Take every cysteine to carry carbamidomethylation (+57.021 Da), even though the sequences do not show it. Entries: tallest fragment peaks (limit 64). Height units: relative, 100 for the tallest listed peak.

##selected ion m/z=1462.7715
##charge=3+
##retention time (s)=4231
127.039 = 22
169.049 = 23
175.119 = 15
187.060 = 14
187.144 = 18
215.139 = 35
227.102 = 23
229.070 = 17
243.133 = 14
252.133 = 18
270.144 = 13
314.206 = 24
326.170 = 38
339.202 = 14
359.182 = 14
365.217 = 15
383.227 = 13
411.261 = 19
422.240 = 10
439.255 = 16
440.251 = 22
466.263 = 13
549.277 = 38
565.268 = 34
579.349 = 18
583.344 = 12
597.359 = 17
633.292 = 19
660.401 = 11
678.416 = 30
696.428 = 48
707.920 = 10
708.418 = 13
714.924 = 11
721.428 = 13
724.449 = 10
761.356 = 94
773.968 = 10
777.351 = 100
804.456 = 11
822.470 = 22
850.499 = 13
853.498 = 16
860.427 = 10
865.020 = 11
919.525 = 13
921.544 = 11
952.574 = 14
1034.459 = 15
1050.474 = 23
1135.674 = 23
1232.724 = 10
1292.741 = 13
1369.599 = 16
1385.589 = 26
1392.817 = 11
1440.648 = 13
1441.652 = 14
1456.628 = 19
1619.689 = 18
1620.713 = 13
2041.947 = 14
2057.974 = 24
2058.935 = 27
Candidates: no peptide assigned
Observed mass: 4385.293 Da

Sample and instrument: Sample species: Homo sapiens. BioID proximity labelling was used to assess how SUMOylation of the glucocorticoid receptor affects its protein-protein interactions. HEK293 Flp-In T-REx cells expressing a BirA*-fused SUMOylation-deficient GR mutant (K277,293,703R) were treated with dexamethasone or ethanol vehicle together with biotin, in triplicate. Sample details: strain: Flp-In 293 T-REx; material: cells; genotype: BirA*-GR3KR SUMOylation-deficient glucocorticoid receptor (K277,293,703R), tetracycline-inducible; treatment: vehicle (ethanol); time: 6 h; extract: Strep-Tactin biotin pull-down. The protease here was trypsin. Spectra from LTQ Orbitrap Elite, fragmentation method HCD.